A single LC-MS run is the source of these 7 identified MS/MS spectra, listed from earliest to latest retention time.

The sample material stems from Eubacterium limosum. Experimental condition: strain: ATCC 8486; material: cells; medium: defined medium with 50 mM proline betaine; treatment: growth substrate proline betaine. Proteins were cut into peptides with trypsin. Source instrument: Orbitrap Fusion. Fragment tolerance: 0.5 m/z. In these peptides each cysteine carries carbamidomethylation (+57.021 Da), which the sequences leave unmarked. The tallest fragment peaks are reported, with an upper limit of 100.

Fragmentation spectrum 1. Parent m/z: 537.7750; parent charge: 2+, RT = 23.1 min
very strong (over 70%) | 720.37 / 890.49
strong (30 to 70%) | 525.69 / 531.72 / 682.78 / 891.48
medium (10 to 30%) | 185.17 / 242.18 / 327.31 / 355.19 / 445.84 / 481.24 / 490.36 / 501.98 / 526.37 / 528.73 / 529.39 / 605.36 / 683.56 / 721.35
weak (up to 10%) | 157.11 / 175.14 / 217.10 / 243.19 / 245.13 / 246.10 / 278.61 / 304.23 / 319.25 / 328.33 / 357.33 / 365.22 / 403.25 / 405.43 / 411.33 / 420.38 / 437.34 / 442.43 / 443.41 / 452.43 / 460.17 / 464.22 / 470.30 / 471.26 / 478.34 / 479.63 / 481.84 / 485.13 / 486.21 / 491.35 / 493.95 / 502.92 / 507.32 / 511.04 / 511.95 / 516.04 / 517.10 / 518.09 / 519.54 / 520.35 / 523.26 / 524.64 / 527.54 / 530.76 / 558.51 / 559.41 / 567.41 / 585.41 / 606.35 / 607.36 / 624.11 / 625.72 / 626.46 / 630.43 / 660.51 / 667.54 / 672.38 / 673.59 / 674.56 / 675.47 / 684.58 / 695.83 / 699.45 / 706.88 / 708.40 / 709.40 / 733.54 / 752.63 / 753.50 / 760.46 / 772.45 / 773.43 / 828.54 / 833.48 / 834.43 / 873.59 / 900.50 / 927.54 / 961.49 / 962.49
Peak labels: 890.49 -> y8; 720.37 -> y6; 891.48 -> y8 isotope; 528.73 -> p-H2O²⁺; 327.31 -> a4; 721.35 -> y6 isotope; 605.36 -> y5; 355.19 -> b4; 185.17 -> b2; 242.18 -> b3; 445.84 -> y8²⁺; 490.36 -> y4; 481.24 -> y9²⁺; 470.30 -> b5; 961.49 -> y9; 833.48 -> y7; 606.35 -> y5 isotope; 567.41 -> b6-H2O; 962.49 -> y9 isotope; 304.23 -> y2; 403.25 -> y3; 585.41 -> b6; 175.14 -> y1; 834.43 -> y7 isotope; 900.50 -> b9; 491.35 -> y4 isotope; 471.26 -> b5 isotope; 672.38 -> b7
Putative peptide: LAGLDDSVER
Confidence in the match: very strong, 99%
Mods: none; Neutral mass: 1073.535 Da

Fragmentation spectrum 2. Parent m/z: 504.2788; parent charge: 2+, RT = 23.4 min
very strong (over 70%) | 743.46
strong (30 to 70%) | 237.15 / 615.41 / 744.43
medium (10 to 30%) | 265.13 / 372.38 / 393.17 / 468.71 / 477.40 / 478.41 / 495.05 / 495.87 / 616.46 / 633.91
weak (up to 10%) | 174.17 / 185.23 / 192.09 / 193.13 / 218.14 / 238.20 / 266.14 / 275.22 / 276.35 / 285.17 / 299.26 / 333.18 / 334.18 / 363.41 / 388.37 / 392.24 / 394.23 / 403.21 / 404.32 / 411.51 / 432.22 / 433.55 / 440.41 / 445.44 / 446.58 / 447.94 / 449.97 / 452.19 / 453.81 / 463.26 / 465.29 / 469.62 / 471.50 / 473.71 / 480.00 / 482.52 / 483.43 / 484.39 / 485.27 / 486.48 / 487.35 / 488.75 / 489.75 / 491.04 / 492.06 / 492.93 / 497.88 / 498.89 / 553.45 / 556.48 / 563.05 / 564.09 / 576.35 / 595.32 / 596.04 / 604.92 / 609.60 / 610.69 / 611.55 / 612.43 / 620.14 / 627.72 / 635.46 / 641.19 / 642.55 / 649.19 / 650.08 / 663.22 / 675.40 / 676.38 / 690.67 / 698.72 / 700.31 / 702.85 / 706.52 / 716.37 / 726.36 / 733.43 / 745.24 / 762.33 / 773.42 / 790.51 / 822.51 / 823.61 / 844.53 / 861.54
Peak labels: 743.46 -> y7; 237.15 -> a2; 615.41 -> y6; 744.43 -> y7 isotope; 265.13 -> b2; 495.05 -> p-H2O²⁺; 372.38 -> y7²⁺; 393.17 -> b3; 616.46 -> y6 isotope; 275.22 -> y3; 485.27 -> y5-NH3; 733.43 -> b6; 218.14 -> y2; 394.23 -> b3 isotope
Putative peptide: TYQINLGAK
Confidence in the match: very strong, 99%
Mods: none; Neutral mass: 1006.543 Da

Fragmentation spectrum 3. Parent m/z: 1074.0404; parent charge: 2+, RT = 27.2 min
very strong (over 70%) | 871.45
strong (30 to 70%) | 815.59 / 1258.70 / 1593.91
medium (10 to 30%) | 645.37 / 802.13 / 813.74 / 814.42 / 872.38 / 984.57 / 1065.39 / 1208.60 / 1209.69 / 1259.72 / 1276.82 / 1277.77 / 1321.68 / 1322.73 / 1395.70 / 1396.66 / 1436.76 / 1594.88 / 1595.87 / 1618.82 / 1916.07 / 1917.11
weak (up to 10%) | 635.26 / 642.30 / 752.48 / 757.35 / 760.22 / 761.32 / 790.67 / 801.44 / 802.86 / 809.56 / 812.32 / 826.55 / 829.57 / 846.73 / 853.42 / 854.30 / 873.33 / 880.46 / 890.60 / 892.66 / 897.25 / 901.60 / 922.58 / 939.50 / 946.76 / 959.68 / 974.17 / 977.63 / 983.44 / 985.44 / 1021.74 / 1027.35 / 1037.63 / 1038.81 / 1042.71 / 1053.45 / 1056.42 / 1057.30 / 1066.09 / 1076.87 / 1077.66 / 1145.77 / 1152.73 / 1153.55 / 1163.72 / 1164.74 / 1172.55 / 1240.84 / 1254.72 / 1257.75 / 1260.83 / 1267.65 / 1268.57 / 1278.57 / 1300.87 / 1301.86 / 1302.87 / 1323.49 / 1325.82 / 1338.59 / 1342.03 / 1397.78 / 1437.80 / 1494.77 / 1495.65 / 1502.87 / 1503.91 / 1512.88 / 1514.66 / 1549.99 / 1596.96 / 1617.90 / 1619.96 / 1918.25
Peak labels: 871.45 -> y9; 1258.70 -> b12-H2O; 1276.82 -> b12; 872.38 -> y9 isotope; 1277.77 -> b12 isotope; 1321.68 -> y13; 1208.60 -> y12; 1065.39 -> p-H2O²⁺; 1436.76 -> y14; 1916.07 -> b19; 1917.11 -> b19 isotope; 984.57 -> y10; 645.37 -> y7; 826.55 -> b8; 1437.80 -> y14 isotope; 1163.72 -> b11; 809.56 -> b8-NH3; 985.44 -> y10 isotope; 853.42 -> y9-H2O; 1164.74 -> b11 isotope; 1502.87 -> b14; 939.50 -> b9; 757.35 -> y8-NH3; 1503.91 -> b14 isotope; 922.58 -> b9-NH3
Putative peptide: IAAVENIDIHSIPEGSGPDGR
Confidence in the match: very strong, 99%
Mods: none; Neutral mass: 2146.066 Da

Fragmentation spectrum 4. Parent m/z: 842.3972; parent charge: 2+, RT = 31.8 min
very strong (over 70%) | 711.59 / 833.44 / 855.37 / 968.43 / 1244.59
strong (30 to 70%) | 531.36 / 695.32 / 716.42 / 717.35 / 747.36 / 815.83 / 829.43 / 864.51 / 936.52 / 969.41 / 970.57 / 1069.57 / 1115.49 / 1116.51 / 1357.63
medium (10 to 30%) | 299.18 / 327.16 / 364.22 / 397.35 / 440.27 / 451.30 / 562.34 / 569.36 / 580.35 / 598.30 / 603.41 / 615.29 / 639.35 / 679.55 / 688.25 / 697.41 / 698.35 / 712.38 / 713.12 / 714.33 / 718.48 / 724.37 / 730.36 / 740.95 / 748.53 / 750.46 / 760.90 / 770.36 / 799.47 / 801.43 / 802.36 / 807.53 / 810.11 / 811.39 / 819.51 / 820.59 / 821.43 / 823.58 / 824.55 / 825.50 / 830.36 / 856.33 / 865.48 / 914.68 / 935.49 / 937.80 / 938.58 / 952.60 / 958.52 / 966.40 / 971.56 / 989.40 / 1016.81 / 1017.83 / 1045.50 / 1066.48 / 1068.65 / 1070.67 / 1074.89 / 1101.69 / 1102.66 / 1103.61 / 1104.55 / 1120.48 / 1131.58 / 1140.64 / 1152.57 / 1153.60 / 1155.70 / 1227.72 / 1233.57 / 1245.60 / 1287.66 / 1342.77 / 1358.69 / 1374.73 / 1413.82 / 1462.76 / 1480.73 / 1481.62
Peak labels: 833.44 -> p-H2O²⁺; 970.57 -> y8; 1069.57 -> y9; 1342.77 -> y12; 1287.66 -> b13; 770.36 -> y6; 440.27 -> b5-NH3; 639.35 -> y5; 1227.72 -> y11; 397.35 -> y3; 1413.82 -> y13; 914.68 -> b10; 1045.50 -> b11; 1374.73 -> b14; 697.41 -> b8-NH3; 1140.64 -> y10; 971.56 -> y8 isotope; 615.29 -> b7; 714.33 -> b8; 598.30 -> b7-NH3; 1070.67 -> y9 isotope
Putative peptide: GNVADSAVEAMELSYK
Confidence in the match: very strong, 99%
Mods: none; Protein's organism: Eubacterium limosum; Neutral mass: 1682.780 Da

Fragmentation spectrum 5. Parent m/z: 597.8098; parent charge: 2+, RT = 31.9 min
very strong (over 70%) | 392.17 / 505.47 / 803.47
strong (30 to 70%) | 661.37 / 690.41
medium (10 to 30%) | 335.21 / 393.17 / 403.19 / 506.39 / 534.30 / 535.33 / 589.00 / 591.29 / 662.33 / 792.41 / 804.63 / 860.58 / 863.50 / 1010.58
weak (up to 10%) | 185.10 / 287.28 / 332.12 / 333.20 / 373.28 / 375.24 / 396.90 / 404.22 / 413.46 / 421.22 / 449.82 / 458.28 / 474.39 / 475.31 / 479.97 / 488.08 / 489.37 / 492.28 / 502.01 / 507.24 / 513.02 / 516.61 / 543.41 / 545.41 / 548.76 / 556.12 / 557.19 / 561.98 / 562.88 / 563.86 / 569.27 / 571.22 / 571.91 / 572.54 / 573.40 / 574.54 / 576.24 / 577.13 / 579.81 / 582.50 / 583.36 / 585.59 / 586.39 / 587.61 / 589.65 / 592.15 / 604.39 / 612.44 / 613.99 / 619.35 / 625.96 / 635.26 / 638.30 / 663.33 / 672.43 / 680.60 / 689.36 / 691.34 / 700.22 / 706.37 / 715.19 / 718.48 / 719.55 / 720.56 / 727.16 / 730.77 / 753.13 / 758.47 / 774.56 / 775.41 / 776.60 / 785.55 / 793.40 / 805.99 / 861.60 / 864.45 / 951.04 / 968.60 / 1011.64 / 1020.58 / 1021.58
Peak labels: 392.17 -> y3; 505.47 -> y4; 803.47 -> b8; 661.37 -> y6; 690.41 -> b7; 534.30 -> b5; 506.39 -> y4 isotope; 804.63 -> b8 isotope; 792.41 -> y7; 403.19 -> b4; 863.50 -> y8; 335.21 -> y2; 589.00 -> p-H2O²⁺; 860.58 -> b9; 662.33 -> y6 isotope; 1010.58 -> y9; 393.17 -> y3 isotope; 591.29 -> b6; 535.33 -> b5 isotope; 691.34 -> b7 isotope; 1011.64 -> y9 isotope; 604.39 -> y5; 1020.58 -> b10; 332.12 -> b3; 864.45 -> y8 isotope; 861.60 -> b9 isotope; 785.55 -> b8-H2O; 793.40 -> y7 isotope; 573.40 -> b6-H2O; 1021.58 -> b10 isotope; 404.22 -> b4 isotope; 185.10 -> b2
Putative peptide: AIFAMGVLGCR
Confidence in the match: very strong, 99%
Mods: only the fixed ones; Neutral mass: 1193.605 Da

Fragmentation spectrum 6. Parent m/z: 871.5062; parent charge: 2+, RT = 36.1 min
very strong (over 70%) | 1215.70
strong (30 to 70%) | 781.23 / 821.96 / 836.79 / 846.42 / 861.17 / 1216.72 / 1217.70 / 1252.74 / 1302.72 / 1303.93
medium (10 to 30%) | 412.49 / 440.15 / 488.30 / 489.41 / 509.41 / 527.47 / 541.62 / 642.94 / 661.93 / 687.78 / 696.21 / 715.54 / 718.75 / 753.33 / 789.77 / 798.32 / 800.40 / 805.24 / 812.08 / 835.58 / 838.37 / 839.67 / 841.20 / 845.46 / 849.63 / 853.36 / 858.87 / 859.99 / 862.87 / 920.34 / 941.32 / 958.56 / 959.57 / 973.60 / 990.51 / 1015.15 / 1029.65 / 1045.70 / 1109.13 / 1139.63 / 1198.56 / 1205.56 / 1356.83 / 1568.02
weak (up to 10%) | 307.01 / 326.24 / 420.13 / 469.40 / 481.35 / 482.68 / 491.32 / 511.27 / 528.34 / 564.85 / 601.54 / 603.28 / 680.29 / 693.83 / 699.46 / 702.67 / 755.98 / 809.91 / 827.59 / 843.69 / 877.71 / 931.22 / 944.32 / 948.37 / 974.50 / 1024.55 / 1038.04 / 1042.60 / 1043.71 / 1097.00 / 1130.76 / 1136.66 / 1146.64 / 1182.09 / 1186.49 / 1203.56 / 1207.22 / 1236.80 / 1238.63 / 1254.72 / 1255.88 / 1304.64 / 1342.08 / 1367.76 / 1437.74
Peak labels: 1215.70 -> y11; 1302.72 -> y12; 1216.72 -> y11 isotope; 821.96 -> y15²⁺; 753.33 -> b7; 488.30 -> y4; 440.15 -> b4; 1568.02 -> b15; 601.54 -> y5; 1437.74 -> b14-NH3; 699.46 -> y13-H2O²⁺; 1254.72 -> b12; 1236.80 -> b12-H2O
Putative peptide: VLNISPELSSTLSIIR
Confidence in the match: very strong, 99%
Mods: none; Neutral mass: 1740.998 Da

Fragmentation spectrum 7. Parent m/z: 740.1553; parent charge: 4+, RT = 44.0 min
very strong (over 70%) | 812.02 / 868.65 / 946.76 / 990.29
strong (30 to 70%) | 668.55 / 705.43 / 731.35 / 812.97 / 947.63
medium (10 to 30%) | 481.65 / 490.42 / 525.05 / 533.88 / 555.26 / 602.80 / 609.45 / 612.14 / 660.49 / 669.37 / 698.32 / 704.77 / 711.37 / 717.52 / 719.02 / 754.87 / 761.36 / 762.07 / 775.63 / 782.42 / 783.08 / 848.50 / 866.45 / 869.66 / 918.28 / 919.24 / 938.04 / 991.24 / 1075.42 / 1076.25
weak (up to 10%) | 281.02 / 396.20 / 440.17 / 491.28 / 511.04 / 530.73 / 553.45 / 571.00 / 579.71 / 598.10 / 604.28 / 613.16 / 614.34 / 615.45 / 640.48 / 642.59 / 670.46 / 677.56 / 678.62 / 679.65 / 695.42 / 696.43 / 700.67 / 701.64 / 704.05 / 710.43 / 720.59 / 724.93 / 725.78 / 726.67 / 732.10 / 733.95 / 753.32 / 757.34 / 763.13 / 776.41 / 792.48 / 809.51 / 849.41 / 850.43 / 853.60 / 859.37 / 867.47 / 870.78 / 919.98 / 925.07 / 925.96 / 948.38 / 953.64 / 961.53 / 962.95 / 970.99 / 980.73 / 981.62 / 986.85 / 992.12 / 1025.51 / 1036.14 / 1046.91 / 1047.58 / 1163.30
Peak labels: 946.76 -> y18²⁺; 812.02 -> y15²⁺; 868.65 -> y16²⁺; 990.29 -> y19²⁺; 668.55 -> b13²⁺; 719.02 -> b14²⁺; 1075.42 -> y21²⁺; 918.28 -> y17²⁺; 533.88 -> b10²⁺; 761.36 -> y14²⁺; 866.45 -> b8; 612.14 -> b12²⁺; 775.63 -> b15²⁺ or b22³⁺; 490.42 -> b9²⁺; 555.26 -> y10²⁺ or a5; 698.32 -> y20³⁺; 754.87 -> y22³⁺; 848.50 -> b8-H2O; 696.43 -> b6; 961.53 -> b9-H2O; 809.51 -> b7; 925.07 -> b18²⁺
Putative peptide: EIKPDIIGISGVLTLAIDSMKETSDALK
Confidence in the match: very strong, 99%
Mods: none; Protein's organism: Eubacterium limosum; Neutral mass: 2956.592 Da